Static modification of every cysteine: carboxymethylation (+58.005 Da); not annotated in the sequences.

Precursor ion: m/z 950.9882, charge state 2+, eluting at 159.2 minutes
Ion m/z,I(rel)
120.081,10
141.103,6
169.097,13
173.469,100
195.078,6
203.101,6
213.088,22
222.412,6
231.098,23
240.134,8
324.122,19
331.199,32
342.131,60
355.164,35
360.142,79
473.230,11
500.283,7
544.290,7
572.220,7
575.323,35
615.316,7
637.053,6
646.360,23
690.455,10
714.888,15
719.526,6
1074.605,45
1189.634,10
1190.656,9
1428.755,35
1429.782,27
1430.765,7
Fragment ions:
120.08: immonium F
141.10: int PA-28
169.10: int PA
203.10: a(2)
213.09: b(2)-18
231.10: b(2)
240.13: int PAA
331.20: y(3)
342.13: b(3)-18
355.16: int PAAD
360.14: b(3)
473.23: b(4)
575.32: y(5)
646.36: y(6)
714.89: y(14)^2
1074.61: y(10)
1189.63: y(11)
1428.76: y(14)
Call: [Formyl]-TTELPAADPFALAPFPSK
How sure: 0.35
Measured neutral mass: 1899.962 Da

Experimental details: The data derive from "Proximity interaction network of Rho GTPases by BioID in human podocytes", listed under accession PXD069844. The sample was sourced from Homo sapiens. Recorded for this sample: material: immortalized podocytes, streptavidin pulldown; treatment: BioID bait Cdc42; genotype: wild type. Proteins were subjected to digestion with trypsin. Recorded on Orbitrap Fusion.